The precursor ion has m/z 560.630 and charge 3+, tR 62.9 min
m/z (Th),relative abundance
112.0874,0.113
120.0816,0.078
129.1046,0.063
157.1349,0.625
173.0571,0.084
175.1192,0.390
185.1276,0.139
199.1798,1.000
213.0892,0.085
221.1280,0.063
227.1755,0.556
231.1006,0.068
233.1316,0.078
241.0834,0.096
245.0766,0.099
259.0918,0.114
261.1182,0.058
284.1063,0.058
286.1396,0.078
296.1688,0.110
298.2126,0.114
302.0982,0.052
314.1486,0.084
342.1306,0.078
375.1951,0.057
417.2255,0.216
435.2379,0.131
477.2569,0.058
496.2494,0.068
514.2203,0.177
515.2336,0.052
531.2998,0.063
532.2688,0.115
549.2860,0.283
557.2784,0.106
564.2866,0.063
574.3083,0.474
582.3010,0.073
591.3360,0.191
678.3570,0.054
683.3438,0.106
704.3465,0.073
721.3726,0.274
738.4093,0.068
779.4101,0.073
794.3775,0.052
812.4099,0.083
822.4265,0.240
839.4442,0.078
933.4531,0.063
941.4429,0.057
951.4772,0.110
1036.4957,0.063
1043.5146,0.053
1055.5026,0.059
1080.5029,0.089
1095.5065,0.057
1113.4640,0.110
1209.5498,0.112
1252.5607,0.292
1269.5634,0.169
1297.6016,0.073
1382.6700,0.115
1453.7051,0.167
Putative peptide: LLAIGDEETFPYRR, very high
Mods: none
Chemical formula: C76H118N20O23
Calculated mass: 1678.8679 Da
Protein match: Uncharacterized protein (Cgl0762, Q8NSB4)
Residues: 62-75
Taxon: Corynebacterium glutamicum
Neutral mass: 1678.868 Da
Residues whose order the peaks leave open: I4-E8, P11-R13
Peak labels: 175.1192 y1, 591.3360 y4, 296.1688 y4++, 738.4093 y5, 839.4442 y6, 1382.6700 y11, 1453.7051 y12, 227.1755 b2, 298.2126 b3, 477.2569 y3-NH3, 574.3083 y4-NH3, 721.3726 y5-NH3, 822.4265 y6-NH3, 951.4772 y7-NH3, 1080.5029 y8-NH3, 1252.5607 y10-NH3, 199.1798 a2, 157.1349 int. LA-CO, 173.0571 int. GD, 185.1276 int. LA, 241.0834 int. EE-H2O, 245.0766 int. DE, 259.0918 int. EE, 286.1396 int. IGD, 302.0982 int. GDE, 417.2255 int. PYR, 112.0874 imm R-NH3, 120.0816 imm F

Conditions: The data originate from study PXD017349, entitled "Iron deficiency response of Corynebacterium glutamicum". Sampled organism(s): Corynebacterium glutamicum ATCC 13032. The sample: strain: ATCC 13032; genotype: wild type; material: cells; medium: glucose minimal medium; time: late exponential phase; treatment: regular iron; dose: 36 µM iron. The proteins underwent trypsin digestion. Measurements were performed with TripleTOF 6600 as the instrument.